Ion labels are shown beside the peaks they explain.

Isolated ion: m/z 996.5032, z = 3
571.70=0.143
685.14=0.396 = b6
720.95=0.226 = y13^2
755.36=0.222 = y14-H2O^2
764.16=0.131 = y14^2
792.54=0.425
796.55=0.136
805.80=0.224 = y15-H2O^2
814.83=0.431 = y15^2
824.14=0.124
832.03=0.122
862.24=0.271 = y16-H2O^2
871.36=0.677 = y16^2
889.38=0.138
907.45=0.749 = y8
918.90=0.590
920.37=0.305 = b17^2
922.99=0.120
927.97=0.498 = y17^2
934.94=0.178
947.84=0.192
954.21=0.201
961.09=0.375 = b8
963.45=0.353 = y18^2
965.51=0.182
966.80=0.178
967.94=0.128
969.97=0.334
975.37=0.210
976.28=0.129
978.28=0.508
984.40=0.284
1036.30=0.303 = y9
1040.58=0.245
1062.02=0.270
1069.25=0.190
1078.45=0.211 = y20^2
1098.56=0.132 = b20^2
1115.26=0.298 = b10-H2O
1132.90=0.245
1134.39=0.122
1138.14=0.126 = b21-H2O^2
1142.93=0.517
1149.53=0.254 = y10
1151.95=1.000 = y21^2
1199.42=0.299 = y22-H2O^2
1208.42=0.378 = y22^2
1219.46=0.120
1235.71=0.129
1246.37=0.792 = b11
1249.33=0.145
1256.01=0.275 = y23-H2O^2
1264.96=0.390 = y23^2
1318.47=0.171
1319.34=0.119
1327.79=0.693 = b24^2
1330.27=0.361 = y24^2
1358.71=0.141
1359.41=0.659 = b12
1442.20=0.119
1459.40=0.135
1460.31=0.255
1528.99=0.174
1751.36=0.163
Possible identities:
* DLVMLLFETALLTSGFSLEDPNTFGTR | confident, 99%
Modifications: none; Theoretical neutral mass: 2986.4998 Da; Explained intensity: 59%

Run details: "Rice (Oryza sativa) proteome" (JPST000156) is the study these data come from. The material is from Oryza sativa. Sample conditions: material: undifferentiated cultured cells; extract: tryptic digest; fraction: IEF fraction 1. Proteins were digested with trypsin. These spectra were measured on LTQ Orbitrap. Fragment m/z values are accurate only to about 0.5.